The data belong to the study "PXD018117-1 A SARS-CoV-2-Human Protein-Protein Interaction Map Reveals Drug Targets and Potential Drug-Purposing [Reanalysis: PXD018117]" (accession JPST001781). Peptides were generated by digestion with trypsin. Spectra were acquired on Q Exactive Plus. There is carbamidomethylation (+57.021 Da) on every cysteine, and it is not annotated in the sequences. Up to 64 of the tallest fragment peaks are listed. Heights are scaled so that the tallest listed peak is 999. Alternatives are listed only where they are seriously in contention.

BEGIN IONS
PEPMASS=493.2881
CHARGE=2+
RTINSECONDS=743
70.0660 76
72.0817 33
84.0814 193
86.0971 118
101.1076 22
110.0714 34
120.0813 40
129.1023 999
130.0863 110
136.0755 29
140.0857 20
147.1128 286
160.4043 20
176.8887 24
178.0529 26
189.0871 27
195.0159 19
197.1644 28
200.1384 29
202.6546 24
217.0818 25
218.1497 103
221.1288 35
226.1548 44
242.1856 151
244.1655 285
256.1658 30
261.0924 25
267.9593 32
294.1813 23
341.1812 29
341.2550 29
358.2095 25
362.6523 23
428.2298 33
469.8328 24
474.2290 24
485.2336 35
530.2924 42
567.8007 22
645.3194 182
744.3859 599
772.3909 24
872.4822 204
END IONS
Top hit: LKVDTANPK [near certain]
Mods: none
Chemical formula: C43H76N12O14
Calculated monoisotopic mass: 984.5604 Da
Mass error: +1.3 ppm
Bonds covered: 7 of 8
Residues the ladder does not order: T5-A6
Annotated peaks: [(129.1023, "y1-H2O"), (744.3859, "y7"), (147.1128, "y1"), (244.1655, "y2"), (872.4822, "y8"), (84.0814, "immonium K-NH3"), (645.3194, "y6"), (242.1856, "b2"), (86.0971, "immonium L/I"), (130.0863, "y1-NH3"), (70.0660, "immonium P"), (226.1548, "y2-H2O"), (530.2924, "y5"), (72.0817, "immonium V"), (428.2298, "y8-NH3^2+"), (341.1812, "y3-NH3"), (341.2550, "b3"), (189.0871, "internal DT-CO"), (217.0818, "internal DT"), (358.2095, "y3"), (101.1076, "immonium K")]